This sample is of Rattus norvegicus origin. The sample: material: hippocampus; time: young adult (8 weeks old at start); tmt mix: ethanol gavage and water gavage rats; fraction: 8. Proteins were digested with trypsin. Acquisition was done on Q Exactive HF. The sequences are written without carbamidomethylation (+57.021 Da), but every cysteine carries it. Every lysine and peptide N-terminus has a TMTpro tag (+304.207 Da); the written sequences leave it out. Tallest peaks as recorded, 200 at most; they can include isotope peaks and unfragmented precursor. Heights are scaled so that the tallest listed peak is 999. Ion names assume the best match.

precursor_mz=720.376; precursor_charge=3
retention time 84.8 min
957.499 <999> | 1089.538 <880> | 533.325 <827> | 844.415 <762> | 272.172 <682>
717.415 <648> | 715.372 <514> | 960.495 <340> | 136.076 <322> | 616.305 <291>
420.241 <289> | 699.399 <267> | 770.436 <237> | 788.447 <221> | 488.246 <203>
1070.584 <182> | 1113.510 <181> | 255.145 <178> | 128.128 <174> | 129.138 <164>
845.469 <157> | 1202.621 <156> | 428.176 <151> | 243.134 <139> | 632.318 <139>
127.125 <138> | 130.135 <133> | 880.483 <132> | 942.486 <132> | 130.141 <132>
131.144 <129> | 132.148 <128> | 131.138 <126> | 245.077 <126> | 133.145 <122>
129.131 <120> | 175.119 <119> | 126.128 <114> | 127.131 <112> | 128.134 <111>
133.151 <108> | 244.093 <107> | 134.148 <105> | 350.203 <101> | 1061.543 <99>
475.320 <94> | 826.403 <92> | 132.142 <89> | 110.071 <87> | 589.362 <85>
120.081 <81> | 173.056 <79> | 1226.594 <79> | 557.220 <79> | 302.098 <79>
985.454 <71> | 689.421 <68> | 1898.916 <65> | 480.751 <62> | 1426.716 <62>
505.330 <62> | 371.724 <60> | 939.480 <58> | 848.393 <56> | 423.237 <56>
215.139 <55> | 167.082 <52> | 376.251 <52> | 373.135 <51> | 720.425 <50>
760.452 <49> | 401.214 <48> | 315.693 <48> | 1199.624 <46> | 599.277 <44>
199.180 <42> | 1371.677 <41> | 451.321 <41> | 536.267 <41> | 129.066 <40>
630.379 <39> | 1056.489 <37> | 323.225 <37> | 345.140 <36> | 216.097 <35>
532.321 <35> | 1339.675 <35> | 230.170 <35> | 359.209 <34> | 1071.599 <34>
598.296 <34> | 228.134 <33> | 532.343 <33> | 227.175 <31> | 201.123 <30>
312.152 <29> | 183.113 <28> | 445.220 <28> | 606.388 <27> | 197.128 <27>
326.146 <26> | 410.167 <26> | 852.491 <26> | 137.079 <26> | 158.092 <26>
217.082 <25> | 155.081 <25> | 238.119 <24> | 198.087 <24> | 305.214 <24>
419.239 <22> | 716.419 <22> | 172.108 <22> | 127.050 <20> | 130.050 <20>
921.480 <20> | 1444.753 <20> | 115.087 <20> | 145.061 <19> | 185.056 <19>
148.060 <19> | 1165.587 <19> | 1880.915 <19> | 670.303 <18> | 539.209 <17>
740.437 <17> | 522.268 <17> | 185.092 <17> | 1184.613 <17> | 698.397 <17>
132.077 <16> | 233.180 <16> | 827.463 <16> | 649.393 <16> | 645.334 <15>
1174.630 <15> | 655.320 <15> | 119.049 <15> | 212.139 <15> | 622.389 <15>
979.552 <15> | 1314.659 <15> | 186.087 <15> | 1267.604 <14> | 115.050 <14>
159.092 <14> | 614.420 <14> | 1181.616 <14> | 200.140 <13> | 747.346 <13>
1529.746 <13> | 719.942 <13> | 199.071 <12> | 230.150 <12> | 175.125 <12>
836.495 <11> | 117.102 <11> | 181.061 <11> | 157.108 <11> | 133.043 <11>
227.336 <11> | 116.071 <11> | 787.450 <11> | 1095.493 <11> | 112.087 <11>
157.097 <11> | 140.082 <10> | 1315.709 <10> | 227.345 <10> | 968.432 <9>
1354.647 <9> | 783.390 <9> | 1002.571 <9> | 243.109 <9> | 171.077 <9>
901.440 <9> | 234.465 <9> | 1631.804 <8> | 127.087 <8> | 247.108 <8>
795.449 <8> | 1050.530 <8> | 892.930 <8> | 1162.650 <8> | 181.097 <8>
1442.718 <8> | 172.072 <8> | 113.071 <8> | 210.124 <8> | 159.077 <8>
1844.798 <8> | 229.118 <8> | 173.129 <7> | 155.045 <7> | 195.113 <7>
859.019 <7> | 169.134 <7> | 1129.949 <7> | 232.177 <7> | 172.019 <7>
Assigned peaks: y(1)+ +R = 175.12, y(2)+ +P = 272.17, y(3)+ +E = 401.21, y(4)+ +S = 488.25, y(5)+ +Q = 616.31, y(6)+ +V = 715.37, y(7)+ +E = 844.42, y(8)+ +L = 957.50, y(9)+ +I = 1070.58, y(10)+ +E = 1199.62, y(11)+ +D = 1314.66, y(12)+ +G = 1371.68, y(13)+ +A = 1442.72, y(14)+ +S = 1529.75, b(1)+ +D = 420.24, b(2)+ +L = 533.33, b(3)+ +P = 630.38, b(4)+ +S = 717.42, b(5)+ +A = 788.45, b(6)+ +G = 845.47, b(7)+ +D = 960.50, b(8)+ +E = 1089.54, b(9)+ +I = 1202.62, b(10)+ +L = 1315.71, b(11)+ +E = 1444.75, y(1)-H2O+ = 157.11, y(1)-NH3+ = 158.09, y(2)-NH3+ = 255.15, y(5)-H2O+ = 598.30, y(5)-NH3+ = 599.28, y(7)-H2O+ = 826.40, y(8)-H2O+ = 939.48, y(10)-H2O+ = 1181.62, y(12)-NH3+ = 1354.65, b(4)-H2O+ = 699.40, b(5)-H2O+ = 770.44, b(6)-H2O+ = 827.46, b(7)-H2O+ = 942.49, b(9)-H2O+ = 1184.61, a(2)+ = 505.33, a(5)+ = 760.45, a(8)+ = 1061.54, a(9)+ = 1174.63, internal-AG = 129.07, internal-GD-CO = 145.06, internal-PS-CO = 157.10, internal-SA = 159.08, internal-PS-H2O = 167.08, internal-GD = 173.06, internal-PS = 185.09, internal-QS-H2O = 198.09, internal-SE-H2O = 199.07, internal-IL-CO = 199.18, internal-VQ-CO = 200.14, internal-EV-CO = 201.12, internal-EI-CO = 215.14, internal-QS = 216.10, internal-SE = 217.08, internal-IL = 227.18, internal-VQ = 228.13, internal-EV = 229.12, internal-EI = 243.13, internal-AGD = 244.09, internal-DE = 245.08, internal-GDE = 302.10, internal-QSE = 345.14, internal-AGDE = 373.14, internal-PSAGD = 428.18, internal-PSAGDE = 557.22, R-NH3 immonium = 112.09, intact tag = 305.21, tag reporter = 126.13, tag reporter = 127.13, tag reporter = 127.13, tag reporter = 128.13, tag reporter = 128.13, tag reporter = 129.13, tag reporter = 129.14, tag reporter = 130.14, tag reporter = 130.14, tag reporter = 131.14, tag reporter = 131.14, tag reporter = 132.14, tag reporter = 132.15, tag reporter = 133.15, tag reporter = 133.15, tag reporter = 134.15
Best candidate: DLPSAGDEILEVQSEPR
Reliability: confident
Elemental formula: C86[13C]7H152N22[15N]2O34 | Cleavages seen: 16 of 16 | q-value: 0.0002 | Organism: Rattus norvegicus